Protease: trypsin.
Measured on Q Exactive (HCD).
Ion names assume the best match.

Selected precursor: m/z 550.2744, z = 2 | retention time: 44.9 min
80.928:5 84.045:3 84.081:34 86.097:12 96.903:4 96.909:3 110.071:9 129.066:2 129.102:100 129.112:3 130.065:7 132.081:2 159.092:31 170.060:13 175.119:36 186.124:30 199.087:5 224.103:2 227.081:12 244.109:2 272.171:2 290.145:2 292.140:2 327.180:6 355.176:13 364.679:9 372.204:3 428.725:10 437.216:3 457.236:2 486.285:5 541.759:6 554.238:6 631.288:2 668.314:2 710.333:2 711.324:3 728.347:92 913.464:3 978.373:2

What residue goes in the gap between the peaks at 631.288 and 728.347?
A gap of 97.059 fits proline (P), residue mass 97.053.

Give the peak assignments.
immonium K-NH3 = 84.081; immonium H = 110.071; immonium R = 129.112; immonium W = 159.092; y1 = 175.119; int(GK) = 186.124; b2 = 244.109; y2 = 290.145; int(PGH) = 292.140; b3-NH3 = 355.176; y6^2 = 364.679; b3 = 372.204; y7^2 = 428.725; y3 = 437.216; y8^2 = 457.236; parent-NH3^2 = 541.759; int(PGHFD) = 554.238; y5 = 631.288; y6-H2O = 710.333; y6-NH3 = 711.324; y6 = 728.347; y8 = 913.464

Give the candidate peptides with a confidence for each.
WGKPGHFDR - 0.99